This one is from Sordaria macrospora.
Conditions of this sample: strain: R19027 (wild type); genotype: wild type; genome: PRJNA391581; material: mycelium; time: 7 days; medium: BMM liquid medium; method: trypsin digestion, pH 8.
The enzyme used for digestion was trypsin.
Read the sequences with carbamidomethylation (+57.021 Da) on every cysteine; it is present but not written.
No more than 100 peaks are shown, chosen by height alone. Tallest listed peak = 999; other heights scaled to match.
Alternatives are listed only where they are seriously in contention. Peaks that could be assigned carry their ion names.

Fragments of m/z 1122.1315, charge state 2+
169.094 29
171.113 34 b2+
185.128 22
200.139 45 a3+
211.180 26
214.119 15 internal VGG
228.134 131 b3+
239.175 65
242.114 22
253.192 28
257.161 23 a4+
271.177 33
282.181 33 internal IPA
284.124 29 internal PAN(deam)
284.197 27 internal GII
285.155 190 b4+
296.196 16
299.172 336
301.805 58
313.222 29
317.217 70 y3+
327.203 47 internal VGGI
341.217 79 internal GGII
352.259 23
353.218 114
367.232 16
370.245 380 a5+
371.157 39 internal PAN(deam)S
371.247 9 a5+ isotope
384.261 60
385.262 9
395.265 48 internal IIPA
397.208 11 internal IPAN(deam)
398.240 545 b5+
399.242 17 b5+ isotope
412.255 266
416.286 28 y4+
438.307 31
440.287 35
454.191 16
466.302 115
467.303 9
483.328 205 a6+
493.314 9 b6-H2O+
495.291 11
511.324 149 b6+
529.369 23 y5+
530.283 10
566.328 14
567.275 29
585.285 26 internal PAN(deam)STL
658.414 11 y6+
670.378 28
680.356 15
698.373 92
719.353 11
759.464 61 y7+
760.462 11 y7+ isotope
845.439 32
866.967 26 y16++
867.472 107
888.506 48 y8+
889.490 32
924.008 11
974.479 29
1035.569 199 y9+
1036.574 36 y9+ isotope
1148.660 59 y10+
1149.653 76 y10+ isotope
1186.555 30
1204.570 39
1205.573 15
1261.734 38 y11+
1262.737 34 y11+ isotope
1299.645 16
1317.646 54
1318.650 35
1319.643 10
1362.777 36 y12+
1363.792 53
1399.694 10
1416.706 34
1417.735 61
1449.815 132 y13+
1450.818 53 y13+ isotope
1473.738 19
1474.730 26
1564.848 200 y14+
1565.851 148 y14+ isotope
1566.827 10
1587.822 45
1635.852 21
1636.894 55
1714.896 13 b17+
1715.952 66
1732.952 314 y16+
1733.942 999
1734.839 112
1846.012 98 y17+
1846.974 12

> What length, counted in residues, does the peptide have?
Peptide length = 22 residues.

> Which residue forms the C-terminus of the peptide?
Residue: lysine (K).

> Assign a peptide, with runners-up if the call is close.
AVGGIIPAN(deam)STLIFETELVGIK
Confidence: 0.99

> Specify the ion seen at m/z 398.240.
Peak m/z 398.240 -> b5+: the first 5 residues (AVGGI), charge 1+.

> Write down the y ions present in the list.
y3, y4, y5, y6, y7, y8, y9, y10, y11, y12, y13, y14, y16 and y17.

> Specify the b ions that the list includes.
b2, b3, b4, b5, b6 and b17.

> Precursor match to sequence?
The theoretical value, m/z 1122.1303, yields a relative error of +1.1 ppm.